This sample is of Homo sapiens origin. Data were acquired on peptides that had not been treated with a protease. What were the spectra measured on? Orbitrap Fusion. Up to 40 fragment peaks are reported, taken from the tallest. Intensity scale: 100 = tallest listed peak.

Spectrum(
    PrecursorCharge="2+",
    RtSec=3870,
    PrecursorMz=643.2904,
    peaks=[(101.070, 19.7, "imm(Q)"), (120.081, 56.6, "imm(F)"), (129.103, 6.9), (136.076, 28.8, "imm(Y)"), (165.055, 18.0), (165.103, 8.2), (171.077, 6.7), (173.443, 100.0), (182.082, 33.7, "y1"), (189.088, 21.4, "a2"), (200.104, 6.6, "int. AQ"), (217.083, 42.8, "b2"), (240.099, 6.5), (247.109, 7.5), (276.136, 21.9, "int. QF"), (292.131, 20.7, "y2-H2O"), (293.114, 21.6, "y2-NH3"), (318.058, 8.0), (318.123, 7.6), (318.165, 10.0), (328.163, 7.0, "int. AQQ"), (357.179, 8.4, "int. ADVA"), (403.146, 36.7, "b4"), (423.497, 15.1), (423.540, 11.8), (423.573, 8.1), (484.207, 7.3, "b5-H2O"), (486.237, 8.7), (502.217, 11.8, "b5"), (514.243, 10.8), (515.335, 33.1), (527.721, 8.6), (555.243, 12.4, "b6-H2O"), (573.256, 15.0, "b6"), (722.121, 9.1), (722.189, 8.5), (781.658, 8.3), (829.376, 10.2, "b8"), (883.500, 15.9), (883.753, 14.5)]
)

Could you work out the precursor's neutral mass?
1284.566 Da, the result of (m/z minus 1.00728) times 2.

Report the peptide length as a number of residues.
11 residues.

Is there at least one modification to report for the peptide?
Negative.

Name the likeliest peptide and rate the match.
SEADVAQQFQY
P(correct): 99%

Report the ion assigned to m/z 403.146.
The m/z 403.146 peak is b4, meaning the first 4 residues (SEAD), charge 1+.